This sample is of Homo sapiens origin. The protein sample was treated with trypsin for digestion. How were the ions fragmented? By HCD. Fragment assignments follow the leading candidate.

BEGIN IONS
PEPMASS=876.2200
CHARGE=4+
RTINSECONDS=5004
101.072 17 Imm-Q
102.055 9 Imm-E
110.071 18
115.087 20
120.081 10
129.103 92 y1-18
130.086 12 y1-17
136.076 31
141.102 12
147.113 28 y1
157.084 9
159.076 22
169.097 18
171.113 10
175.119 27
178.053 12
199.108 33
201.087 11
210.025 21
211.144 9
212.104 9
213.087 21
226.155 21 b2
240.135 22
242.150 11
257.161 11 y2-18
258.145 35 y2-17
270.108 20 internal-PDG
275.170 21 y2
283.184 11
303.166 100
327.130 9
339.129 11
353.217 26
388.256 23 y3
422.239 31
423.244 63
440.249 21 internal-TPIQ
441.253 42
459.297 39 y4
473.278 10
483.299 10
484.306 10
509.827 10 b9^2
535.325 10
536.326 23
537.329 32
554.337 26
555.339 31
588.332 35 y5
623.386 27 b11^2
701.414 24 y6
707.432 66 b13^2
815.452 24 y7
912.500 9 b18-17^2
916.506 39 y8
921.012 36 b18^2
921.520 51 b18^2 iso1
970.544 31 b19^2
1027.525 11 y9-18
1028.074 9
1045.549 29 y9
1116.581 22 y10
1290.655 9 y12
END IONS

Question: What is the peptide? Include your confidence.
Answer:
- PKKKPTPIQLNPAPDGSAVNGTSSAETNLEALQK (confidence 0.99)

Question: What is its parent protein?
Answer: Dual specificity mitogen-activated protein kinase kinase 1 (MAP2K1, Q02750), residues 2 to 35.

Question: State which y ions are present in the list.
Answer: y1, y2, y3, y4, y5, y6, y7, y8, y9, y10 and y12.

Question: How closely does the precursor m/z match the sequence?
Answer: Against the calculated m/z of 876.2191, the error is +1.0 ppm.